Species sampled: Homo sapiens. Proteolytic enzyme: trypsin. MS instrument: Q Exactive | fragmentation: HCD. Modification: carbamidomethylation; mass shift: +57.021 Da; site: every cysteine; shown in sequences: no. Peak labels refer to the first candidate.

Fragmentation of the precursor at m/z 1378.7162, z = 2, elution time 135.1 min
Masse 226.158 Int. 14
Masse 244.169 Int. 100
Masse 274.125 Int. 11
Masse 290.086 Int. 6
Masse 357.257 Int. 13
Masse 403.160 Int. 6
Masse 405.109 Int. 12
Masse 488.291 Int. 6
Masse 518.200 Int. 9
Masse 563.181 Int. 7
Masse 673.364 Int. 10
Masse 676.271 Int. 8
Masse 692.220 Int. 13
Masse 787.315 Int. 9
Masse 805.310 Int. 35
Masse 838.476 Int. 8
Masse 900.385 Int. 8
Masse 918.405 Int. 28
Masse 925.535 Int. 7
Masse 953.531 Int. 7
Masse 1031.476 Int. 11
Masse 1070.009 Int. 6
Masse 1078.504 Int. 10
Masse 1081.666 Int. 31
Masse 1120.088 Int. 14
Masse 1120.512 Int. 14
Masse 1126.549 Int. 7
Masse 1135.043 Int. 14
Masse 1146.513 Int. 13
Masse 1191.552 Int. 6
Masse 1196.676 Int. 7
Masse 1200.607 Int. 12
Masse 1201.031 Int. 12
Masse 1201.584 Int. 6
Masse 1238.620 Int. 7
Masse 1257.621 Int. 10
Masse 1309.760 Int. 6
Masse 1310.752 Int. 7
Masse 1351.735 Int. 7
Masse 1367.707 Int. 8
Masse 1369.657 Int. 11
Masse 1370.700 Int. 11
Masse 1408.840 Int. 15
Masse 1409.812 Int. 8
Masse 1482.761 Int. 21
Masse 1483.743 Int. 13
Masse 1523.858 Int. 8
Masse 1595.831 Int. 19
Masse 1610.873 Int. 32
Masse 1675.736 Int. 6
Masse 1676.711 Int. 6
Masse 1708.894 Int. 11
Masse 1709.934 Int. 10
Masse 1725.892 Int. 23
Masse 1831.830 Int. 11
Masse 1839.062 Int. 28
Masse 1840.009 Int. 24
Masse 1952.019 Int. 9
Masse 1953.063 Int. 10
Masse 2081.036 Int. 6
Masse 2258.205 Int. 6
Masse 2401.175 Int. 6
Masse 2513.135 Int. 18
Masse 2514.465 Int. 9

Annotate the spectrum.
244.17: y2, 488.29: y4, 1081.67: y9, 1196.68: y10, 1309.76: y11, 1408.84: y12, 1523.86: y13, 1610.87: y14, 1725.89: y15, 1120.09: y20(2+), 274.13: b2, 403.16: b3, 518.20: b4, 676.27: b6, 805.31: b7, 918.41: b8, 1031.48: b9, 1146.51: b10, 1675.74: b15, 1831.83: b16, 1078.50: b19(2+), 1135.04: b20(2+), 1708.89: y15-17, 900.39: b8-18, 1070.01: b19-17(2+), 1126.55: b20-17(2+), 1191.55: b21-18(2+), 405.11: int. CED

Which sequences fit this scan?
#1 ICEDSAEILDSDVLDRPLNIMIPK, probability 0.99

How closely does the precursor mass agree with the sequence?
The expected m/z is 1378.6959, making the error +14.7 ppm.

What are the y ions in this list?
y2, y4, y9, y10, y11, y12, y13, y14, y15 and y20.

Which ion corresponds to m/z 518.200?
mz=518.200; ion=b4; description=the first 4 residues (ICED), charge 1+